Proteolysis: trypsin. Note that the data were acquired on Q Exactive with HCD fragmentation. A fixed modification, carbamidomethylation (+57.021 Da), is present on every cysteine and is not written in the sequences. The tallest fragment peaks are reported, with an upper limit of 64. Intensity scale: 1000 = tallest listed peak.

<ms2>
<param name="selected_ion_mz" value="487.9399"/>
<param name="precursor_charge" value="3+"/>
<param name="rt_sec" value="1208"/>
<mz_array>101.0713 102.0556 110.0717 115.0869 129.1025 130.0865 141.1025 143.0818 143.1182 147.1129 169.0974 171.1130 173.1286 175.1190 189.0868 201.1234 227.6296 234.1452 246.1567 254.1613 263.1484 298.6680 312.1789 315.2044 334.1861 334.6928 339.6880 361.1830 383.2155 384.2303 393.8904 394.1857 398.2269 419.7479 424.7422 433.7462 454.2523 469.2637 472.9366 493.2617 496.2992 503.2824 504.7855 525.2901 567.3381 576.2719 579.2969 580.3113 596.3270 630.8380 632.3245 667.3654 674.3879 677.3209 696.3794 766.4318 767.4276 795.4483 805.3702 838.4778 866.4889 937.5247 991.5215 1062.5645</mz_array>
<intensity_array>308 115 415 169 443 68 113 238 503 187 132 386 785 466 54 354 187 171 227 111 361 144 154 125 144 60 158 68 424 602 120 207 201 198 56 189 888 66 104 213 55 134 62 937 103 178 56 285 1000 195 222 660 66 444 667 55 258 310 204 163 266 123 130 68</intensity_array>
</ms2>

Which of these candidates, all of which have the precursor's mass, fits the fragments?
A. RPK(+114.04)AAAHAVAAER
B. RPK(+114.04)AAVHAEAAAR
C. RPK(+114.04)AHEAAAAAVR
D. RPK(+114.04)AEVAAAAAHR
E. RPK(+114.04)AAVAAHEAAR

The answer is RPK(+114.04)AEVAAAAAHR, option D.

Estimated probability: 0.99
Annotation: 175.1190 y1+, 312.1789 y2+, 383.2155 y3+, 454.2523 y4+, 227.6296 y4++, 525.2901 y5+, 263.1484 y5++, 596.3270 y6+, 298.6680 y6++, 667.3654 y7+, 334.1861 y7++, 766.4318 y8+, 254.1613 b2+, 496.2992 b3+, 567.3381 b4+, 696.3794 b5+, 795.4483 b6+, 398.2269 b6++, 866.4889 b7+, 433.7462 b7++, 937.5247 b8+, 469.2637 b8++, 504.7855 b9++, 579.2969 y6-NH3+, 339.6880 b5-H2O++, 424.7422 b7-H2O++, 1062.5645 b10-NH3+, 115.0869 internal AA-CO, 143.0818 internal AA, 143.1182 internal VA-CO, 171.1130 internal VA, 102.0556 imm. E, 110.0717 imm. H